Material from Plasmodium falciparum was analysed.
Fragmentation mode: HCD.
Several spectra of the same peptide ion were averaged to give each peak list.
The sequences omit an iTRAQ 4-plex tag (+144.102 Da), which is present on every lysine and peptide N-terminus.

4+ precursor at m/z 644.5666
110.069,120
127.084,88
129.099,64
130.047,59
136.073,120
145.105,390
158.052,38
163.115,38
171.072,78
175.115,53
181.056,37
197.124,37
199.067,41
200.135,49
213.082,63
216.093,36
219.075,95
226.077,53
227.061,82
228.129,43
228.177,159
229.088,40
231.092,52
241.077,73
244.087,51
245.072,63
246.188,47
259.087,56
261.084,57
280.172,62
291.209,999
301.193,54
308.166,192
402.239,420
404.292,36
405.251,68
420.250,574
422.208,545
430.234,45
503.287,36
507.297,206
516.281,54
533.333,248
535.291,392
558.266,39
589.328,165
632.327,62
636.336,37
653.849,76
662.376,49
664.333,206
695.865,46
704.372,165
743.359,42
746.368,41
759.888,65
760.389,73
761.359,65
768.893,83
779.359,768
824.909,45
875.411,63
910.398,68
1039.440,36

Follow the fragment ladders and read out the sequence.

Converting the precursor at m/z 644.5666 (4+) to neutral mass gives 2574.237 Da.

y ions in order from the C-terminus, measured from water plus a proton (19.018):
y1 291.209: +272.191 = K(+144.10)
y2 420.250: +129.041 = E
y3 533.333: +113.083 = L/I
y4 662.376: +129.043 = E
Step from the last y ion to MH+: 1912.87 = a gap, not read here

b series | from N-terminus | start H+ (1.007):
b1 308.166: +307.159 = Y with the terminal +144.10
b2 422.208: +114.042 = N
b3 535.291: +113.083 = L/I
b4 664.333: +129.042 = E
b5 779.359: +115.026 = D
b6 910.398: +131.039 = M
b7 1039.440: +129.042 = E

Given the precursor mass, the b ion at 1039.440 and the y ion at 662.376 break bonds that are 874.44 apart: a gap, not read here

These steps get as far as YNLEDME[gap 874.44]ELEK, leaving the gaps open. Any L could be I.

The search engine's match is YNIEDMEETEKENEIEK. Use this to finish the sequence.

874.44 Da is ETEK(itraq4)EN, whose residues add up to 874.415.
Peptide mass: 2574.237 Da (calculated).

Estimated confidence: 0.99
Annotation: Y immonium 136.073, tag ion 145.105, internal NI-CO 200.135, internal ET-H2O 213.082, internal EN-CO 216.093, internal EN-H2O 226.077, internal ED-H2O 227.061, internal NI 228.129, internal ET 231.092, internal EE-H2O 241.077, internal EN 244.087, internal ED 245.072, internal EE 259.087, internal ME 261.084, a1 280.172, y1 291.209, b1 308.166, y2-H2O 402.239, y2 420.250, b2 422.208, internal TEK 503.287, a3 507.297, internal KEN 516.281, y3 533.333, b3 535.291, y7++ 589.328, internal ETEK 632.327, a4 636.336, y8++ 653.849, y4 662.376, b4 664.333, y9-NH3++ 695.865, y9++ 704.372, y10-H2O++ 759.888, y10-H2O++ iso1 760.389, y10++ 768.893, b5 779.359, y11-NH3++ 824.909, b6 910.398, b7 1039.440